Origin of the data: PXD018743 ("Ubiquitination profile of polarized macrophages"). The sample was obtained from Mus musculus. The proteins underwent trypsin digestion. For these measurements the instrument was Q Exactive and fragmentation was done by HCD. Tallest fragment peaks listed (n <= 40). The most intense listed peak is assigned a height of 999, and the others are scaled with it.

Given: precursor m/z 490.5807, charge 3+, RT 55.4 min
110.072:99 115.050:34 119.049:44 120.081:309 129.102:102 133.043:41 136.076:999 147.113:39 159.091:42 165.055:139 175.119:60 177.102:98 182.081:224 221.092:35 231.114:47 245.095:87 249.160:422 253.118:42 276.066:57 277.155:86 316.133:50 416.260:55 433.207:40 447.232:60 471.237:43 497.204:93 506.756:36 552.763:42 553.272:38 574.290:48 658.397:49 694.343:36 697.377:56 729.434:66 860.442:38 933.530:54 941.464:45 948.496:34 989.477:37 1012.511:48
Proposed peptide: LYGFK(+114.04)IHPM(+15.99)AY, probable
Calculated monoisotopic mass: 1468.7173 Da
Explained intensity: 65%
Bond coverage: 5 of 10
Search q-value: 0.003
From protein: Casein kinase II subunit beta (Csnk2b, P67871)
Protein positions: 187-197
Organism: Mus musculus
Observed mass: 1468.720 Da
Termini: one end was not made by the enzyme
Order taken from the database: L1-Y2, G3-F4, K5-H7, P8-M9
Ion assignments:
182.081 → y1 +Y
253.118 → y2 +A
497.204 → y4 +PM(+15.99)
989.477 → y7 +K(+114.04)IH
277.155 → b2 +LY
433.207 → y4-CH4SO
249.160 → a2
221.092 → int. YG
245.095 → int. PM(+15.99)
316.133 → int. PM(+15.99)A
447.232 → int. GFK(+114.04)
110.072 → imm(H)
120.081 → imm(F)
136.076 → imm(Y)